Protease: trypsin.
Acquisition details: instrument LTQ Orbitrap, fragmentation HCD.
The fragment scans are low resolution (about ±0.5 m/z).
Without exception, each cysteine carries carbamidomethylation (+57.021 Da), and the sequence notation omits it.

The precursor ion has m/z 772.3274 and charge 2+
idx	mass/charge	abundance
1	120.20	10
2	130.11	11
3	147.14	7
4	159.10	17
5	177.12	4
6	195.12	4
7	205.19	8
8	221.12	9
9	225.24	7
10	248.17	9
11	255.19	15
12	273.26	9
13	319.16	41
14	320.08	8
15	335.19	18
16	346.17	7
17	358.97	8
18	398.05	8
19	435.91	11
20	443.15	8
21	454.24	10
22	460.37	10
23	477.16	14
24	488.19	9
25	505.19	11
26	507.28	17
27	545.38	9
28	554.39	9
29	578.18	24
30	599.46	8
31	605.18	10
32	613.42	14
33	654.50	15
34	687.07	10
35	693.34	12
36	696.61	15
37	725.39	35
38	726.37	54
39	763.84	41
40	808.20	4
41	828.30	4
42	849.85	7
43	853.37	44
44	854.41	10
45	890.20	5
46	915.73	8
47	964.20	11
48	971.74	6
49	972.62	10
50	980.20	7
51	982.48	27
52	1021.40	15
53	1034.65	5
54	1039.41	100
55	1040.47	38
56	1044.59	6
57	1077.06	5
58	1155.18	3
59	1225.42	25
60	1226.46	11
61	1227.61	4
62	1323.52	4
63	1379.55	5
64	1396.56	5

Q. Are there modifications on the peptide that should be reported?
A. No, nothing to report.

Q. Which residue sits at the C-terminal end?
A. Residue: lysine (K).

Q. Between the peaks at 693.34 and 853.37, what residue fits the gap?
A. It works out to 160.03, which fits cysteine (C) with carbamidomethylation (residue mass 160.03).

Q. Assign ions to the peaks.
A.
147.14 y1 +K
248.17 y2 +T
335.19 y3 +S
507.28 y5 +AT
578.18 y6 +A
693.34 y7 +D
853.37 y8 +C
982.48 y9 +E
1039.41 y10 +G
1225.42 y11 +W
613.42 y11^2
1396.56 y13 +GN
205.19 b2 +FG
319.16 b3 +N
505.19 b4 +W
130.11 y1-NH3
1021.40 y10-H2O
488.19 b4-NH3
177.12 a2
477.16 a4
159.10 imm. W
854.41 y8 M+1
1040.47 y10 M+1
1226.46 y11 M+1

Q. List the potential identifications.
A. FGNWGECDAATSTK (99%)

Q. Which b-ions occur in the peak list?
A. b2, b3 and b4.

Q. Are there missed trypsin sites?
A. Zero missed sites.

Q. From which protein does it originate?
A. Midkine (mdka, Q9W767), residues 90 to 103.

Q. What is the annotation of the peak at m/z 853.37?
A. m/z 853.37 is assigned as y8, that is, the last 8 residues (CDAATSTK), charge 1+.